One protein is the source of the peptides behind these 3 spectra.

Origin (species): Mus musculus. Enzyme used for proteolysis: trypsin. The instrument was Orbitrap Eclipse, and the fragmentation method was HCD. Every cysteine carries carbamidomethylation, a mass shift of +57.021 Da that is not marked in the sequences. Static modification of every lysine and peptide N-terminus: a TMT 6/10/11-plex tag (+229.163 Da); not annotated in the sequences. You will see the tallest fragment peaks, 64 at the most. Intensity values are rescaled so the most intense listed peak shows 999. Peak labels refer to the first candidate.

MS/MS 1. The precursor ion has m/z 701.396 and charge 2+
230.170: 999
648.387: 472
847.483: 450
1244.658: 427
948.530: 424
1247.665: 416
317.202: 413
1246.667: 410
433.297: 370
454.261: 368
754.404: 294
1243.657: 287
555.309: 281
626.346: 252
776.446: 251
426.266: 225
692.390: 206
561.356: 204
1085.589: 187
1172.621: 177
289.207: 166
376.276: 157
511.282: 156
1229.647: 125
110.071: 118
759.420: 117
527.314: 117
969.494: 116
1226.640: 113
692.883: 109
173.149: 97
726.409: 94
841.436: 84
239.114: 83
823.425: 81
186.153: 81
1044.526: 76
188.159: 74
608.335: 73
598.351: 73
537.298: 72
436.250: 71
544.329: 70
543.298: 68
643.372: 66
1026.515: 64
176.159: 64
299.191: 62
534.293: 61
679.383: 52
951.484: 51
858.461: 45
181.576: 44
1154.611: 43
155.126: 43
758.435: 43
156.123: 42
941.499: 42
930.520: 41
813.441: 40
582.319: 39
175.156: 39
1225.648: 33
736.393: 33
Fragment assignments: 376.28 is y1 +K; 433.30 is y2 +G; 561.36 is y3 +Q; 648.39 is y4 +S; 776.45 is y5 +Q; 847.48 is y6 +A; 948.53 is y7 +T; 1085.59 is y8 +H; 543.30 is y8++; 317.20 is b1 +S; 454.26 is b2 +H; 555.31 is b3 +T; 626.35 is b4 +A; 754.40 is b5 +Q; 841.44 is b6 +S; 969.49 is b7 +Q; 1026.52 is b8 +G; 544.33 is y3-NH3; 758.44 is y5-H2O; 759.42 is y5-NH3; 930.52 is y7-H2O; 534.29 is y8-H2O++; 436.25 is b2-H2O; 537.30 is b3-H2O; 608.34 is b4-H2O; 736.39 is b5-H2O; 823.43 is b6-H2O; 951.48 is b7-H2O; 289.21 is a1; 426.27 is a2; 527.31 is a3; 598.35 is a4; 726.41 is a5; 813.44 is a6; 941.50 is a7; 692.39 is parent-H2O++; 692.88 is parent-NH3++; 239.11 is internal HT; 110.07 is Imm-H; 230.17 is tag ion
Best candidate: SHTAQSQGK, probability 0.99

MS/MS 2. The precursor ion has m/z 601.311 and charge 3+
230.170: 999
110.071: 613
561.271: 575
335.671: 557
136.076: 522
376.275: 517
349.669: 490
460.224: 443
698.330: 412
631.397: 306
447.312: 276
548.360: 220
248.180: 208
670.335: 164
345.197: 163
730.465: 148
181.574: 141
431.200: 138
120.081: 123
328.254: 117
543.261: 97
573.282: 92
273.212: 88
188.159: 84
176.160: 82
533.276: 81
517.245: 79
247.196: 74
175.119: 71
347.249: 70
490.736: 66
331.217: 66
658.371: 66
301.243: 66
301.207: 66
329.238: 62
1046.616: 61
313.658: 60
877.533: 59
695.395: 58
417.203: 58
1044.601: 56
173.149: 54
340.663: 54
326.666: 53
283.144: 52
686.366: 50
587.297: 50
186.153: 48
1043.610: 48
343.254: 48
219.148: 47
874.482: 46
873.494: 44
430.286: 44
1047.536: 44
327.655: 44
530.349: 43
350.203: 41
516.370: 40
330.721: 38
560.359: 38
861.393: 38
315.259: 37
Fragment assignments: 376.28 is y1 +K; 447.31 is y2 +A; 548.36 is y3 +T; 695.40 is y4 +M[Oxidation]; 345.20 is b1 +D; 460.22 is b2 +D; 561.27 is b3 +T; 698.33 is b4 +H; 349.67 is b4++; 861.39 is b5 +Y; 431.20 is b5++; 430.29 is y2-NH3; 530.35 is y3-H2O; 631.40 is y4-CH4SO; 730.47 is y5-CH4SO; 877.53 is y6-CH4SO; 543.26 is b3-H2O; 340.66 is b4-H2O++; 533.28 is a3; 670.34 is a4; 110.07 is Imm-H; 120.08 is Imm-F; 136.08 is Imm-Y; 230.17 is tag ion
Best candidate: DDTHYFVM[Oxidation]TAK, probability 0.99

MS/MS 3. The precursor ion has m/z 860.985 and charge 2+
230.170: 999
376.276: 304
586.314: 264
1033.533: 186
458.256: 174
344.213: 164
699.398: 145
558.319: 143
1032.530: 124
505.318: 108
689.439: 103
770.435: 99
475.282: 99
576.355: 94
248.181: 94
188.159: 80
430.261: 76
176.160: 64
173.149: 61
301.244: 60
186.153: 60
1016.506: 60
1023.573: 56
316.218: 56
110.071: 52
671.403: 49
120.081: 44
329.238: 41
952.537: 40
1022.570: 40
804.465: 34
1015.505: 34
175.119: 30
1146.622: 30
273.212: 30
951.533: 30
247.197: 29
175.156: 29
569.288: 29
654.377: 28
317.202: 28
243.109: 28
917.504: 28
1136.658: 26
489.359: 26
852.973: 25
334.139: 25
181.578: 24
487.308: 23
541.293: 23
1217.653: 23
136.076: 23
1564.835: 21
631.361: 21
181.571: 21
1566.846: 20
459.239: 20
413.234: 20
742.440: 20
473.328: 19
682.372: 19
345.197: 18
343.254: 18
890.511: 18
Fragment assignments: 376.28 is y1 +K; 505.32 is y2 +E; 576.36 is y3 +A; 689.44 is y4 +I; 804.47 is y5 +D; 951.53 is y6 +F; 1022.57 is y7 +A; 344.21 is b1 +N; 458.26 is b2 +N; 586.31 is b3 +Q; 699.40 is b4 +L; 770.44 is b5 +A; 917.50 is b6 +F; 1032.53 is b7 +D; 487.31 is y2-H2O; 569.29 is b3-NH3; 682.37 is b4-NH3; 1015.51 is b7-NH3; 316.22 is a1; 430.26 is a2; 558.32 is a3; 671.40 is a4; 742.44 is a5; 243.11 is internal NQ; 334.14 is internal AFD; 120.08 is Imm-F; 230.17 is tag ion
Best candidate: NNQLAFDIAEK, probability 0.99

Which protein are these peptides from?
[F-actin]-monooxygenase MICAL3 (Mical3, Q8CJ19).